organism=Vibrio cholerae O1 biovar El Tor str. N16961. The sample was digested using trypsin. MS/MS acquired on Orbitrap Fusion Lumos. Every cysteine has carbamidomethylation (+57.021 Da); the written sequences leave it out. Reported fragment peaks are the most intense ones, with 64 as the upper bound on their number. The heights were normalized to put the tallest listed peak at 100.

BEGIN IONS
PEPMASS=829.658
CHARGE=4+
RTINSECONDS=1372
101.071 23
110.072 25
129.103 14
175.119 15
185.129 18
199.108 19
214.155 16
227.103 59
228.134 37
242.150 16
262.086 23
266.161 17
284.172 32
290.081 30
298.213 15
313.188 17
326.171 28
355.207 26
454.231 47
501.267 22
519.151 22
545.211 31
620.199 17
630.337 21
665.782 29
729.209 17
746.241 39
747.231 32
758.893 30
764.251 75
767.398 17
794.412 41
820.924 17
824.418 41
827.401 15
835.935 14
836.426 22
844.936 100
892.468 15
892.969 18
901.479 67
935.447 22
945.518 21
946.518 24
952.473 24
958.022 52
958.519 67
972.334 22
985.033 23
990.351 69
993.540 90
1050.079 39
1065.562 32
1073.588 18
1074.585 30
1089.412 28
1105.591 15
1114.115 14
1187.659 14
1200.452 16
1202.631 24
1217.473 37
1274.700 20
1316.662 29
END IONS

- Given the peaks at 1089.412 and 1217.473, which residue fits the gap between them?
  With a residue mass of 128.059, glutamine (Q) matches the gap of 128.061.

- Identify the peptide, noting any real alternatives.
  CENDTGSPEVQIALLTASINHLQGHFQAHK
Match probability: 0.99
Alternative assignments: none in contention

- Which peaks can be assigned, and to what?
  844.936 y15++ | 993.540 y18++ | 764.251 b7 | 990.351 b9 | 958.519 y17++ isotope | 901.479 y16++ | 227.103 internal PE | 958.022 y17++ | 454.231 internal PEVQ | 794.412 y14++ | 824.418 y7 | 1050.079 y19++ | 746.241 b7-H2O | 1217.473 b11 | 228.134 internal VQ | 747.231 b7-NH3 | 1065.562 y9 | 284.172 y2 | 758.893 y13++ | 290.081 b2 | 1316.662 y11 | 326.171 internal PEV | 1089.412 b10 | 355.207 y3 | 110.072 H immonium | 952.473 y8 | 1202.631 y10 | 262.086 a2 | 985.033 y18-NH3++ | 101.071 Q immonium | 836.426 y15-NH3++ | 972.334 b9-H2O | 935.447 y8-NH3 | 519.151 b4 | 630.337 y5 | 199.108 internal PE-CO | 892.969 y16-NH3++ | 185.129 internal IA | 266.161 y2-H2O | 767.398 y6 | 620.199 b5 | 313.188 internal QIA | 242.150 internal QI | 1200.452 b11-NH3 | 214.155 internal QI-CO | 298.213 internal IAL | 1105.591 y20-NH3++ | 892.468 y16-H2O++ | 835.935 y15-H2O++ | 1114.115 y20++ | 129.103 y1-H2O

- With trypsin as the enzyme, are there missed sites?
  No.